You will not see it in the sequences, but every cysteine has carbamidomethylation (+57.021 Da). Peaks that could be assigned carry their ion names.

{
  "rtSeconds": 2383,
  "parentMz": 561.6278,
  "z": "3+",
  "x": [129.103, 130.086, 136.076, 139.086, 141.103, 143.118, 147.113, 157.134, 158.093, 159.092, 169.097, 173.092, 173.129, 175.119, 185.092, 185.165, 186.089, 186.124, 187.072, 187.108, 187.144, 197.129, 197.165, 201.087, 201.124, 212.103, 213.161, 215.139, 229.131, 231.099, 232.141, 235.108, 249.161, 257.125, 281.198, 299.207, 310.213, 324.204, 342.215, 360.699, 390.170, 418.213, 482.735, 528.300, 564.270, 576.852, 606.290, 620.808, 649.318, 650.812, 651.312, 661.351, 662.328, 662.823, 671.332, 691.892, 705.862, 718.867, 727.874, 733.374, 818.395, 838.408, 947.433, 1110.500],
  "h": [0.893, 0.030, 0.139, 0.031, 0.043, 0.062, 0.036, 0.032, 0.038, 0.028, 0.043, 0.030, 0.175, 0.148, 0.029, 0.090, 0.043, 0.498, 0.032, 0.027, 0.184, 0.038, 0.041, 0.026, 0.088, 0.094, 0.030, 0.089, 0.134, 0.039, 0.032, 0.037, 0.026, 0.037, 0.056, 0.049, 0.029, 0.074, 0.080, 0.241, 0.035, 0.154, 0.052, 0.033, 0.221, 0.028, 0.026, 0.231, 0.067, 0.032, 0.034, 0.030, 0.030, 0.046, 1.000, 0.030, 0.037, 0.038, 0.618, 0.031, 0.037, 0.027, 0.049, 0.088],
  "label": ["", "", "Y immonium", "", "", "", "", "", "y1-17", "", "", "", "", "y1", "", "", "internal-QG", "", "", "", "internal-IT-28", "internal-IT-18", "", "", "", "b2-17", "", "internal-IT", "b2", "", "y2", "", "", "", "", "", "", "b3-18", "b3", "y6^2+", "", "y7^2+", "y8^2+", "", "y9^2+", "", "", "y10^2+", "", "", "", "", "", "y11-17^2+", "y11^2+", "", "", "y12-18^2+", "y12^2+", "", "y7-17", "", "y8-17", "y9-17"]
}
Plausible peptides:
  GK[+43.0058]ITLYEDRGFQGR (0.70)
  [+43.0058]-GKITLYEDRGFQGR (0.15)
These differ only in where the modification sits.
Species: Homo sapiens

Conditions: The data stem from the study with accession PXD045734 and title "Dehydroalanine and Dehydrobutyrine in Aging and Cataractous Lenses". The sample originates from Homo sapiens. The study quantifies dehydroalanine and dehydrobutyrine modifications on human lens proteins as a function of donor age and age-related nuclear cataract. Lenses from donors of different age groups, with or without cataract, were dissected into regions and fractionated by solubility before label-free proteomics. Sample details: material: lens fiber cells; extract: urea-insoluble fraction; lens region: cortex. Enzymatic digestion was performed using trypsin. Instrument: Q Exactive (fragmentation by HCD).